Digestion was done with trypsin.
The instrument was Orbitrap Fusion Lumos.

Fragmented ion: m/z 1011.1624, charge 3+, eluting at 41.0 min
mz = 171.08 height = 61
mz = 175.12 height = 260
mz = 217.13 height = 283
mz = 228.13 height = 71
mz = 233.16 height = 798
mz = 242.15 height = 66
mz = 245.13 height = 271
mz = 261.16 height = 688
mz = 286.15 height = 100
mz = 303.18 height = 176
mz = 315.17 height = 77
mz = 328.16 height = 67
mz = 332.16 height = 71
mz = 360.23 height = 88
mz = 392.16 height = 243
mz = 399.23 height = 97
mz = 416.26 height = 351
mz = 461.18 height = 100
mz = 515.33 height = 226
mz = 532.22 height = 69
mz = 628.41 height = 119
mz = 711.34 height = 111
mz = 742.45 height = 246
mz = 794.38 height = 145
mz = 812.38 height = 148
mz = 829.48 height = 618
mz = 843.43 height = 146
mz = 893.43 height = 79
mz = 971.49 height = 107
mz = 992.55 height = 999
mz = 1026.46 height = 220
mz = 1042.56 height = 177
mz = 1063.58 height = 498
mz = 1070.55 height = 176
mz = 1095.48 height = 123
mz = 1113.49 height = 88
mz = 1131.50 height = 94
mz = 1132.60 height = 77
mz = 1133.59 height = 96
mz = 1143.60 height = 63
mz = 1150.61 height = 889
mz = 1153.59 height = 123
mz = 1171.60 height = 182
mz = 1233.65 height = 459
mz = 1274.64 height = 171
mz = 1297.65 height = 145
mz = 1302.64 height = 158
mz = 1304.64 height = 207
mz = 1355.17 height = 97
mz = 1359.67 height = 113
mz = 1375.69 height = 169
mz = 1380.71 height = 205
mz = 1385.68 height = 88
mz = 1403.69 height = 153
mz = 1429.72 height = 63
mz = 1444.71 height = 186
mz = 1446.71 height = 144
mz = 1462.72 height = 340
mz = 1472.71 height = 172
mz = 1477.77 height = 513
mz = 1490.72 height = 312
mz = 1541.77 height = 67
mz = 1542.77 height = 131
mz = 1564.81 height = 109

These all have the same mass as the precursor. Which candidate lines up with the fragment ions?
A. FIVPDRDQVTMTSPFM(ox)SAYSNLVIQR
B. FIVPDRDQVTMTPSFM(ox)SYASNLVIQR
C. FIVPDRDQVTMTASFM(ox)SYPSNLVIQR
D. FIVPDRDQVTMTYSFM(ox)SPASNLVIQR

Option A: FIVPDRDQVTMTSPFM(ox)SAYSNLVIQR. The b and y ion matches total 22 for A, 19 for B, 15 for C and 15 for D.

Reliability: firm
Fragment ions: 175.12 = y1, 303.18 = y2, 416.26 = y3, 515.33 = y4, 628.41 = y5, 742.45 = y6, 829.48 = y7, 992.55 = y8, 1063.58 = y9, 1150.61 = y10, 1297.65 = y11, 1444.71 = y12, 1541.77 = y13, 261.16 = b2, 360.23 = b3, 843.43 = b7, 971.49 = b8, 1070.55 = b9, 1171.60 = b10, 1302.64 = b11, 1403.69 = b12, 1490.72 = b13, 286.15 = y2-NH3, 399.23 = y3-NH3, 1132.60 = y10-H2O, 1133.59 = y10-NH3, 1233.65 = y11-CH4SO, 1380.71 = y12-CH4SO, 1477.77 = y13-CH4SO, 1564.81 = y14-CH4SO, 1153.59 = b10-H2O, 1385.68 = b12-H2O, 1472.71 = b13-H2O, 233.16 = a2, 1042.56 = a9, 1143.60 = a10, 1274.64 = a11, 1375.69 = a12, 1462.72 = a13, 217.13 = internal PF-CO, 228.13 = internal QV, 242.15 = internal IQ, 245.13 = internal PF, 315.17 = internal SNL, 332.16 = internal VTM, 392.16 = internal PFM(ox), 711.34 = internal PDRDQV